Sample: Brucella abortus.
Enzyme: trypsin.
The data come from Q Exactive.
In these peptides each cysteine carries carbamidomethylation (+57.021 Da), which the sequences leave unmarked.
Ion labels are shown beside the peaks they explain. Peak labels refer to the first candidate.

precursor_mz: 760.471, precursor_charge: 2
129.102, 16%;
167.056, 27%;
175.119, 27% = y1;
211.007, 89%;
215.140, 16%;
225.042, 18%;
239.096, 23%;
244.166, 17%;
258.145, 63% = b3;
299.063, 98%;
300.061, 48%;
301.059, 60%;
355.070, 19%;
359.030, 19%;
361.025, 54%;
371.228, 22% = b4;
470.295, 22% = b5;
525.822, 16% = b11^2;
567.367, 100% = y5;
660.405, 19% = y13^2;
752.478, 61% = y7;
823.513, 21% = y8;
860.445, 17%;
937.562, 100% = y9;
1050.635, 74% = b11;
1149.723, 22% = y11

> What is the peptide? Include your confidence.
#1 SLGLVLNAGKPPVVR 0.99

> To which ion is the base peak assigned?
The peak at m/z 567.367 comes from y5, that is, the last 5 residues (PPVVR), charge 1+.

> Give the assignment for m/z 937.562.
m/z 937.562, ion y9, the last 9 residues (NAGKPPVVR), charge 1+.